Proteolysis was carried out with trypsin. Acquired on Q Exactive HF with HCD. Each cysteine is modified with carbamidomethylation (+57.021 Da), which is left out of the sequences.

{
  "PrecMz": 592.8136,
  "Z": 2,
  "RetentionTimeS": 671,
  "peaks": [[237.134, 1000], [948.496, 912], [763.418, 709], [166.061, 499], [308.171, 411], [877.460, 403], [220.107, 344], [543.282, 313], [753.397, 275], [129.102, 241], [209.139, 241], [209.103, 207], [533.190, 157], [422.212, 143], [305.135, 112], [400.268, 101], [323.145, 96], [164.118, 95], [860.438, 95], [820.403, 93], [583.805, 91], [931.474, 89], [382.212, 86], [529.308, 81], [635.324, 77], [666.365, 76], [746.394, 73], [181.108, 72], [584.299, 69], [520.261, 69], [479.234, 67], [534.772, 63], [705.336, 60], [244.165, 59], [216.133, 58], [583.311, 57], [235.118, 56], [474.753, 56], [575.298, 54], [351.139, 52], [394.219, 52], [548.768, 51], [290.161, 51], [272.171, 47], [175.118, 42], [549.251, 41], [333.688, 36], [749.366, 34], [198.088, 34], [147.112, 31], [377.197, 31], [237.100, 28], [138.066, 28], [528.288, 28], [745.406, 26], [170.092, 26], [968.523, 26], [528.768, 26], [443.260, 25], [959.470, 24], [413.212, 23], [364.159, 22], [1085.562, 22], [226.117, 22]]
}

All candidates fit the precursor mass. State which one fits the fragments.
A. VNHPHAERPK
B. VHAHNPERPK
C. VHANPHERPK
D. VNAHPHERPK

Answer: C
Ion matches (b and y): 6 for A, 11 for B, 16 for C and 11 for D.

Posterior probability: 99%
Matched peaks:
147.112: y1 +K
244.165: y2 +P
400.268: y3 +R
529.308: y4 +E
666.365: y5 +H
333.688: y5^2
763.418: y6 +P
382.212: y6^2
877.460: y7 +N
948.496: y8 +A
474.753: y8^2
1085.562: y9 +H
543.282: y9^2
237.134: b2 +VH
308.171: b3 +A
422.212: b4 +N
129.102: y1-H2O
745.406: y6-H2O
746.394: y6-NH3
860.438: y7-NH3
931.474: y8-NH3
534.772: y9-NH3^2
290.161: b3-H2O
209.139: a2
394.219: a4
583.805: prec-H2O^2
584.299: prec-NH3^2
181.108: internal HA-CO
209.103: internal HA
235.118: internal PH
323.145: internal HAN
364.159: internal PHE
520.261: internal PHER